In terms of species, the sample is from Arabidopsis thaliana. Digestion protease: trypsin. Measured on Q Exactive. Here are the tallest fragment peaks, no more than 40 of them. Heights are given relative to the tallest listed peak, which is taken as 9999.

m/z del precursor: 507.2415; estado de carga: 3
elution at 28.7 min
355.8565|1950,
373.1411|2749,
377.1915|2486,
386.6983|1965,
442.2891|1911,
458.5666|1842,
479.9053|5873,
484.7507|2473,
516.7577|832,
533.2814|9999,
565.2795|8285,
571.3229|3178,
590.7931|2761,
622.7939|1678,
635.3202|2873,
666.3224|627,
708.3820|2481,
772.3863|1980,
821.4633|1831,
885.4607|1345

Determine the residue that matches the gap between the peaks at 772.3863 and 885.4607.
They sit 113.0744 apart, and that matches leucine or isoleucine (L/I) (residue mass 113.0841).

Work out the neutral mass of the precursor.
Take the m/z, subtract 1.00728, multiply what remains by 3, and you get 1518.703 Da.

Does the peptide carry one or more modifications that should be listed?
Yes, record oxidation on M5 and oxidation on M11.

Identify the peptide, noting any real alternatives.
QFDPM[+15.9949]LHEAIM[+15.9949]R
P(correct): 99%
Also possible: none found

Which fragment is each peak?
635.3202 = y5, 772.3863 = y6, 386.6983 = y6++, 885.4607 = y7, 516.7577 = y8++, 565.2795 = y9++, 377.1915 = y9+++, 622.7939 = y10++, 571.3229 = y5-CH4SO, 708.3820 = y6-CH4SO, 821.4633 = y7-CH4SO, 484.7507 = y8-CH4SO++, 533.2814 = y9-CH4SO++, 590.7931 = y10-CH4SO++